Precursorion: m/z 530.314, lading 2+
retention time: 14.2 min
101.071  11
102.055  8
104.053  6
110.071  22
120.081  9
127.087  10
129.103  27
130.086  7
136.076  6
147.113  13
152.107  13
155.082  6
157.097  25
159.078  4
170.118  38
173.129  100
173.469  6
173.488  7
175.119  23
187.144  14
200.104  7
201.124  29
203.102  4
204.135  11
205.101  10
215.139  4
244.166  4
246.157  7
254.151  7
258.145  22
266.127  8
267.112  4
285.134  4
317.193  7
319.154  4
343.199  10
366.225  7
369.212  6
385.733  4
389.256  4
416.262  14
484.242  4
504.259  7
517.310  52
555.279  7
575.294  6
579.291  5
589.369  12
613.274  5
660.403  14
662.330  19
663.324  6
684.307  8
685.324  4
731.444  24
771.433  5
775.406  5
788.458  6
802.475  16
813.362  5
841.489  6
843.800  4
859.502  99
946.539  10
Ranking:
#1 SLGAK[+86.0368]TVAAR, 90%
Monoisotopic mass: 1058.6084 Da; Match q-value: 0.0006; Organism: Mus musculus
Ions assigned: 175.119 y1 +R, 246.157 y2 +A, 317.193 y3 +A, 416.262 y4 +V, 517.310 y5 +T, 731.444 y6 +K[+86.0368], 366.225 y6^2, 802.475 y7 +A, 859.502 y8 +G, 201.124 b2 +SL, 258.145 b3 +G, 841.489 y8-18, 173.129 a2, 343.199 internal GAK[+86.0368]

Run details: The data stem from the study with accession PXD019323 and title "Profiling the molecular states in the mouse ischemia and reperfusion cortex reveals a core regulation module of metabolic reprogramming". In terms of species, the sample is from Mus musculus. The digestion used trypsin. Instrument and fragmentation method: Q Exactive Plus, HCD.